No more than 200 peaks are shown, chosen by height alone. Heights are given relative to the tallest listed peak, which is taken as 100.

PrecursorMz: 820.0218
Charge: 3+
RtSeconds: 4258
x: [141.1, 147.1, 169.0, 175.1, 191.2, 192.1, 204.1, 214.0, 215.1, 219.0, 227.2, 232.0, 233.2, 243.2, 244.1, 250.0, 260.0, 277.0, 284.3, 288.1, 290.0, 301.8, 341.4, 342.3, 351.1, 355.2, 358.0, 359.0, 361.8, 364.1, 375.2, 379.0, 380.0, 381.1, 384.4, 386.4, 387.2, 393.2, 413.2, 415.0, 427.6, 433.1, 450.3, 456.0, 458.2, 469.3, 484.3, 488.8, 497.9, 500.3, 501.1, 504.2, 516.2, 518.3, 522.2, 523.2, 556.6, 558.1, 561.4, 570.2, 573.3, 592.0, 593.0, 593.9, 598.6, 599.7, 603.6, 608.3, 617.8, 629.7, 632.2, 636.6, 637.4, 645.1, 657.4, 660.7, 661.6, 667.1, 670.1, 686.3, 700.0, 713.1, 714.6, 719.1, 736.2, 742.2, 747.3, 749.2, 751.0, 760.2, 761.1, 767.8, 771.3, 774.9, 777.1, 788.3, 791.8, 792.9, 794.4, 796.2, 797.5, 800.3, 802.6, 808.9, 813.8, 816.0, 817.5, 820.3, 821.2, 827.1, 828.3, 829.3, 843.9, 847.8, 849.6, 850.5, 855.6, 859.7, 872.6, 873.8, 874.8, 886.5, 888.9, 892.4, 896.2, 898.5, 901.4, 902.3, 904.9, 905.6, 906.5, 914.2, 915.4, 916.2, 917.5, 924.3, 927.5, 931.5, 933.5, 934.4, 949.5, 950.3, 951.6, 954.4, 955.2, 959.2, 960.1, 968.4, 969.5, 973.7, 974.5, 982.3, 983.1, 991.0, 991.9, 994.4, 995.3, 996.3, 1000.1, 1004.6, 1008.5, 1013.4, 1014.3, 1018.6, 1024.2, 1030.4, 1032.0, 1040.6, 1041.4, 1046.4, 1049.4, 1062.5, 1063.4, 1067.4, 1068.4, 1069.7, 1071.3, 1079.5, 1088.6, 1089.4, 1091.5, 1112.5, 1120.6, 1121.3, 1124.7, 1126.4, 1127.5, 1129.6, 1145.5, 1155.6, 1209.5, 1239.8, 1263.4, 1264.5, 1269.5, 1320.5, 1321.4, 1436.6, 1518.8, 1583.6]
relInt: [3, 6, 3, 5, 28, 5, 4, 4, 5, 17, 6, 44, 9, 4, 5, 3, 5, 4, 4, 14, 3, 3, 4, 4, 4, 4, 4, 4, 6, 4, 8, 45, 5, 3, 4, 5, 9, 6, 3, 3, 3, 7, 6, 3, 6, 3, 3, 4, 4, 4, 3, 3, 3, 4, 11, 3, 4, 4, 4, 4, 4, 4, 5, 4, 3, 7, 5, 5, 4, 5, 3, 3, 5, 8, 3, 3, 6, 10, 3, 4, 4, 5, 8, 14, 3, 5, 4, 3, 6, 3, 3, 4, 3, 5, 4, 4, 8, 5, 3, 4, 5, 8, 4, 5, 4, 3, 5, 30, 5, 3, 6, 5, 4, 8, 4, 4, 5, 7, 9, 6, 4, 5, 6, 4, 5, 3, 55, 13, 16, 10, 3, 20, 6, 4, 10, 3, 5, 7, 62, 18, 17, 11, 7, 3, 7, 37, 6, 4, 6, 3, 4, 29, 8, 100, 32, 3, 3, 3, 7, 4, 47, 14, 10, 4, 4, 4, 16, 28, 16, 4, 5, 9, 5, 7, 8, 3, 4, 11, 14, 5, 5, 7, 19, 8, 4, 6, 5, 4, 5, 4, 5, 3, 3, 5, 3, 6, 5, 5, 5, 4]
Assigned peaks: y1 +R at 175.1, y4 +EAM(ox) at 522.2, y7 +NYD at 914.2, y8 +V at 1013.4, y9 +L at 1126.4, y10 +H at 1263.4, y11 +G at 1320.5, y15++ at 904.9, y16++ +G at 933.5, y17++ +D at 991.0, y18++ +V at 1040.6, y19++ +C(cam) at 1120.6, b2 +FA at 219.0, b3 +C(cam) at 379.0, b7 at 747.3, b12++ at 667.1, y3-H2O at 375.2, a2 at 191.2, b3 iso1 at 380.0, y4 iso1 at 523.2, y7 iso1 at 915.4, y8 iso1 at 1014.3, y9 iso1 at 1127.5, y11 iso1 at 1321.4
Interpretation: FAC(cam)VDGPEFDGHLVNYDEAM(ox)R 99%
Mods: carbamidomethylation on C3 and oxidation on M20 | Formula: C106H152N28O36S2 | Explained intensity: 27% | Cleavages seen: 13 of 20 | Taxon: Filifactor alocis | Measured neutral mass: 2457.044 Da

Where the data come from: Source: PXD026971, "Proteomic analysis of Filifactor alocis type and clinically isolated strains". The sample comes from Filifactor alocis. Recorded for this sample: material: cells; medium: fastidious anaerobe agar; time: 3 days; extract: tryptic digest (PreOmics iST). Enzyme used for proteolysis: trypsin. Fragmentation was carried out by HCD, with Orbitrap Fusion as the instrument. Low-resolution MS/MS; allow 0.5 m/z on fragment masses.